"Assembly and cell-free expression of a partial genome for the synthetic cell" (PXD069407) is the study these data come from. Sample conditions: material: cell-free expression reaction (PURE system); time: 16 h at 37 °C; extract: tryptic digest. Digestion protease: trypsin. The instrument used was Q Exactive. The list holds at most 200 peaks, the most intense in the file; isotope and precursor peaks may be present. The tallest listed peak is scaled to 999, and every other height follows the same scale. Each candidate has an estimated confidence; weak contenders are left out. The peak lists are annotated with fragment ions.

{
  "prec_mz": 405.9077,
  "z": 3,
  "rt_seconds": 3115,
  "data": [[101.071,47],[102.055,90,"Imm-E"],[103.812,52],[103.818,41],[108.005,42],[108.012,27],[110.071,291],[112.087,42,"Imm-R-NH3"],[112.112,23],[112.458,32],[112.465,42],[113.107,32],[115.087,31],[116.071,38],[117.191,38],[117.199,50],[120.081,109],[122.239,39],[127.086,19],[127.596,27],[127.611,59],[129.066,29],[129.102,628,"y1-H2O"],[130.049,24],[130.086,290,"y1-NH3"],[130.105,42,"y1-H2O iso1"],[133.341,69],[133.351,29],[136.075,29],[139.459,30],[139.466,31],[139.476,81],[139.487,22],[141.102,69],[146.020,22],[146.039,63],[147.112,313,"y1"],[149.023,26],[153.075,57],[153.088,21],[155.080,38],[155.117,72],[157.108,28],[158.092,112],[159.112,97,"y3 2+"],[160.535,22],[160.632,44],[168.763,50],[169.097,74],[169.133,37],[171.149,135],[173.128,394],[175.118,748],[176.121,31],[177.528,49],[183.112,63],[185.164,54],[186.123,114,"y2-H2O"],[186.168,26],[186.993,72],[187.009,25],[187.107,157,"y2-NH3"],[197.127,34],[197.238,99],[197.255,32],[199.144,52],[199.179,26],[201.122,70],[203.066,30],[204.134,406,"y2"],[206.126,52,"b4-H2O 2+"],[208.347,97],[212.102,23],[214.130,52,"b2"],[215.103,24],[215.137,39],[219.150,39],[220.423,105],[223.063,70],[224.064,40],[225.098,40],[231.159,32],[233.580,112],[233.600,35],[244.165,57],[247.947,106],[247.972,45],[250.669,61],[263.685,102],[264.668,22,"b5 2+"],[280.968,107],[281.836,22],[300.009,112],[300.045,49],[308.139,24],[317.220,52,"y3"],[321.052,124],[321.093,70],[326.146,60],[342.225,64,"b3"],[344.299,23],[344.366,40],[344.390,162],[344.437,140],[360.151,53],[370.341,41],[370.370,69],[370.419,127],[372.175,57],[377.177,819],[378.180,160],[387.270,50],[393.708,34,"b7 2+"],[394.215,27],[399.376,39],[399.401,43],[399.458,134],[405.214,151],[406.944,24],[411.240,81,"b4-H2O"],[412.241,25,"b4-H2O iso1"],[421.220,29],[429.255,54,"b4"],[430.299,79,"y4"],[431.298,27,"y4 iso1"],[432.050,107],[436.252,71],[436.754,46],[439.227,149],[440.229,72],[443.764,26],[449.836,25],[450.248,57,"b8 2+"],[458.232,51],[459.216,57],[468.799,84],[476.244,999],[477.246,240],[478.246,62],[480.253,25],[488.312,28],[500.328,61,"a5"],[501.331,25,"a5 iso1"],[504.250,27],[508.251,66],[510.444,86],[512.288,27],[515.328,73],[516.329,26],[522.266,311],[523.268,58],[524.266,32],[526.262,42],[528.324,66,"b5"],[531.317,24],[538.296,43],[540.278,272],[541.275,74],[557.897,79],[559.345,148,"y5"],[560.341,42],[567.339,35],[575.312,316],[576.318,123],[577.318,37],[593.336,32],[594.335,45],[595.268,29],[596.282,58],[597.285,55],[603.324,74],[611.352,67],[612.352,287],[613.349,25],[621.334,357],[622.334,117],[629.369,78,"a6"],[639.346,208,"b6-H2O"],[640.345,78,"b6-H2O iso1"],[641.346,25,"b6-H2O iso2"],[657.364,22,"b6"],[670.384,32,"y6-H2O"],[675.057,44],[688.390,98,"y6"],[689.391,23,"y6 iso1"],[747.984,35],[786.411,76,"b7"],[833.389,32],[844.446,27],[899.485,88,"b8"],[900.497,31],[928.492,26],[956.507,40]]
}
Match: RGKSVEEILGK, 99%
Mods: none | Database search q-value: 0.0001 | Order not fixed by the main ion series: R1-G2
Another precursor seems to contribute: TSHITVVVSDR [z=3] - 175.118 -> y1 | 326.146 -> b3 | 377.177 -> y3 | 439.227 -> b4 | 476.244 -> y4 | 540.278 -> b5 | 575.312 -> y5